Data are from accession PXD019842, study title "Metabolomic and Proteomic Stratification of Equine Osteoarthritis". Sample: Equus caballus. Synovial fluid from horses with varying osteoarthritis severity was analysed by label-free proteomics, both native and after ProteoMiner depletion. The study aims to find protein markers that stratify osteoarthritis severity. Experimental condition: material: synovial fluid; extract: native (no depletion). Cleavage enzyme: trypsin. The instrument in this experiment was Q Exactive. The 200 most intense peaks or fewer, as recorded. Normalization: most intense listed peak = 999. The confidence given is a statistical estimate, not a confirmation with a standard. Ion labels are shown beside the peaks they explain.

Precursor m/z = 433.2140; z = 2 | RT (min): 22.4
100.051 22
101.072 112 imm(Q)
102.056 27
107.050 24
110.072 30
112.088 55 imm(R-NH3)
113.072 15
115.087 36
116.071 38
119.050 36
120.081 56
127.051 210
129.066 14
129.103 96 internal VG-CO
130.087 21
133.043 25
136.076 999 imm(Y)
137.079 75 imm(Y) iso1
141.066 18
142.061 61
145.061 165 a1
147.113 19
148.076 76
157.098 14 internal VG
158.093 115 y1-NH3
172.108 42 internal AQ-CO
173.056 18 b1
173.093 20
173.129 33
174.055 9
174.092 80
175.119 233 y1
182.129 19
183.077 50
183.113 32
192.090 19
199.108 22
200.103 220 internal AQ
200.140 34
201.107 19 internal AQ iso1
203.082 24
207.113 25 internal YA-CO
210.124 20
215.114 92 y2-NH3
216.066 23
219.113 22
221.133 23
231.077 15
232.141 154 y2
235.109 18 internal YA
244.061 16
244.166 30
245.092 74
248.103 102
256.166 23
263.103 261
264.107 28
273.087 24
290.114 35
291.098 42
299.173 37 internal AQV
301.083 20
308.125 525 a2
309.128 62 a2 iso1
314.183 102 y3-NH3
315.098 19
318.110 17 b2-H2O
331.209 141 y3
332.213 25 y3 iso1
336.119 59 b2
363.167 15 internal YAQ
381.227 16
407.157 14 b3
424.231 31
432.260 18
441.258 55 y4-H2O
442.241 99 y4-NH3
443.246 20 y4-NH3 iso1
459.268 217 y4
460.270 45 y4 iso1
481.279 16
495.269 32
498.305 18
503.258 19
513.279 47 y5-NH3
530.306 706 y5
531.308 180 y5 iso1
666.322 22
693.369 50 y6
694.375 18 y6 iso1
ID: (+57.02)-DYAQVGR [probable]; alternatively D(+57.02)YAQVGR [outside chance]
Localization is not certain.
Modifications: carbamidomethylation on the N-terminus
Monoisotopic mass: 864.4090 Da
Intensity explained: 71%
Backbone bonds with an ion: 6 of 6
Organism: Equus caballus